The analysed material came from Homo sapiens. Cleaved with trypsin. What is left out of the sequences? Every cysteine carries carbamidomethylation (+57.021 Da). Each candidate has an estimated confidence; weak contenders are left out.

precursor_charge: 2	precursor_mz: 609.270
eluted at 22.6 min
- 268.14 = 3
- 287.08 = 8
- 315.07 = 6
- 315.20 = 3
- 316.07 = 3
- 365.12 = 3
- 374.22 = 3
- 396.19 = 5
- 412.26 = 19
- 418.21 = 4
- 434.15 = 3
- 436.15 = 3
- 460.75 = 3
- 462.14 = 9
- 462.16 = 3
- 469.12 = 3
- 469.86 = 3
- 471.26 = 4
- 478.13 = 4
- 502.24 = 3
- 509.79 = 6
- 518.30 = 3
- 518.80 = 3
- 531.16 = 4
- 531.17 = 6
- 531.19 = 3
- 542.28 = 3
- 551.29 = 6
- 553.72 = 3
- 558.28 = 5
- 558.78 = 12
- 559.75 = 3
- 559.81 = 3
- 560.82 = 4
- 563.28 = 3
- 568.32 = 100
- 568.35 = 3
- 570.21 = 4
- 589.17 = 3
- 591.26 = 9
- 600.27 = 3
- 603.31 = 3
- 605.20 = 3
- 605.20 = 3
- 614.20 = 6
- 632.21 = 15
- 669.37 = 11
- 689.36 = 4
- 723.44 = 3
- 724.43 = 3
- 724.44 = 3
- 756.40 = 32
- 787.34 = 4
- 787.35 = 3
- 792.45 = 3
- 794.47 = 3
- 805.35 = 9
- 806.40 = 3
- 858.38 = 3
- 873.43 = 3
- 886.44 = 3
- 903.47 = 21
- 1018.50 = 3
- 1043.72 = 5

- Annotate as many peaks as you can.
  287.08 (a2); 315.07 (b2); 374.22 (y3); 434.15 (a3); 462.14 (b3); 471.26 (y4); 478.13 (internal Y(+79.97)FS); 531.16 (b4-H2O); 551.29 (y5-NH3); 568.32 (y5); 600.27 (parent-H2O(2+)); 632.21 (b5-H2O); 669.37 (y6); 756.40 (y7); 886.44 (y8-NH3); 903.47 (y8)

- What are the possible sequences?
  AY(+79.97)FSTPPAQR, 99%

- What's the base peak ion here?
  At m/z 568.32: y5, corresponding to the last 5 residues (PPAQR), charge 1+.

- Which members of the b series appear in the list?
  b2 and b3.